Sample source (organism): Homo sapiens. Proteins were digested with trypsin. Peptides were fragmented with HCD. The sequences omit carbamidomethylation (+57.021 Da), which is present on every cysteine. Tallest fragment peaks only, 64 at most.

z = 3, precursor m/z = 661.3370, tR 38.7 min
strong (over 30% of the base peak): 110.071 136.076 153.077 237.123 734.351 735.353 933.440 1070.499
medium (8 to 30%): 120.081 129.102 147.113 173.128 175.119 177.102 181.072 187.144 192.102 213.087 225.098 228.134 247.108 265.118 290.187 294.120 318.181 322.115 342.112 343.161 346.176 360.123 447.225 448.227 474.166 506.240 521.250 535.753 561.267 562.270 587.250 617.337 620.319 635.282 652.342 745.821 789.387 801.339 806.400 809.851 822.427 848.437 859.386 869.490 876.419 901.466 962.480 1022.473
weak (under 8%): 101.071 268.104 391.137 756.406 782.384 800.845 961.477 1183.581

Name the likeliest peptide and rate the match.
[Carbamyl]-HSASLIFLHGSGDSGQGLR
Match confidence: secure
Other candidates: n/a

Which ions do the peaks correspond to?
[(175.119, "y1+"), (617.337, "y6+"), (789.387, "y8+"), (876.419, "y9+"), (933.440, "y10+"), (1070.499, "y11+"), (535.753, "y11++"), (1183.581, "y12+"), (822.427, "y16++"), (901.466, "y18++"), (181.072, "b1+"), (268.104, "b2+"), (652.342, "b6+"), (859.386, "y9-NH3+"), (521.250, "b5-H2O+"), (153.077, "a1+"), (101.071, "Imm-Q"), (110.071, "Imm-H"), (120.081, "Imm-F")]

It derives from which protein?
Lysophospholipase-like protein 1 (LYPLAL1, Q5VWZ2), residues 20 to 38.

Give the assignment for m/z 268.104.
Peak at m/z 268.104, assigned b2+: the first 2 residues (HS), charge 1+.